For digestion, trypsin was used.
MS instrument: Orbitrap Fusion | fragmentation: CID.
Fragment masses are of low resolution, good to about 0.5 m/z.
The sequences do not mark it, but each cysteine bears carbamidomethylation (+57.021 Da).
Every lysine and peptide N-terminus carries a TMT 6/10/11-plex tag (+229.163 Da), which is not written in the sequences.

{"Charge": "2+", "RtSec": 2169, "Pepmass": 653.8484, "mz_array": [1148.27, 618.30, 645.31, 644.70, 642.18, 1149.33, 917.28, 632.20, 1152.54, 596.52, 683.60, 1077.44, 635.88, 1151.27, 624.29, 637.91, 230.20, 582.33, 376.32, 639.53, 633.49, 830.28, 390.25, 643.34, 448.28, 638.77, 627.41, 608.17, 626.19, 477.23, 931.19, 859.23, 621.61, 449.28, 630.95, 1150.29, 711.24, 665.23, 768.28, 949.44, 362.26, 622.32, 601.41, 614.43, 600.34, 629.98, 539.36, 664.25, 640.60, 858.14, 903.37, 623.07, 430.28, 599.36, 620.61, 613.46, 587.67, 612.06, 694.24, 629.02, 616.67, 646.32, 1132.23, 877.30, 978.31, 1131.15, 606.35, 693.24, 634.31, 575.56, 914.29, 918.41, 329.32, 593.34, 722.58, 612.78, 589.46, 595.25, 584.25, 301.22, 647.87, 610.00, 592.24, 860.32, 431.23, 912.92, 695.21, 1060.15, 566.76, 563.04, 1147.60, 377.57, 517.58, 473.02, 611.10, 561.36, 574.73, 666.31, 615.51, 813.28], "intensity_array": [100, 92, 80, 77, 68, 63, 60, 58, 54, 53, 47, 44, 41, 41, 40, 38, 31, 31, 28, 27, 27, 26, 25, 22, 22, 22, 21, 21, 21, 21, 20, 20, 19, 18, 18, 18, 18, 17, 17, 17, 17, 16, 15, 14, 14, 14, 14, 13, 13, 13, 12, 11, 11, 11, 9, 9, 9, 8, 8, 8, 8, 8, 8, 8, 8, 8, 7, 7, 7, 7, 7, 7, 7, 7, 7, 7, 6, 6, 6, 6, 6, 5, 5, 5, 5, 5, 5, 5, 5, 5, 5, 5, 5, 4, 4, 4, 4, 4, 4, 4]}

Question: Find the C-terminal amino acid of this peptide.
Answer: Lysine (K)

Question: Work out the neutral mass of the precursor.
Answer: 1305.682 Da [(m/z − 1.00728) × 2].

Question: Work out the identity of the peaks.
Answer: y1 = 376.32 | y2 = 539.36 | y3 = 596.52 | y4 = 683.60 | y5 = 830.28 | y6 = 917.28 | b1 = 390.25 | b2 = 477.23 | b3 = 624.29 | b4 = 711.24 | b5 = 768.28 | b3-H2O = 606.35 | b4-H2O = 693.24 | a1 = 362.26 | parent-H2O²⁺ = 645.31 | y6 isotope = 918.41

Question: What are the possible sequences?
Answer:
1. CSFSGYK [confident, 99%]

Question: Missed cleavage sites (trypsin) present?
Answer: No missed cleavages.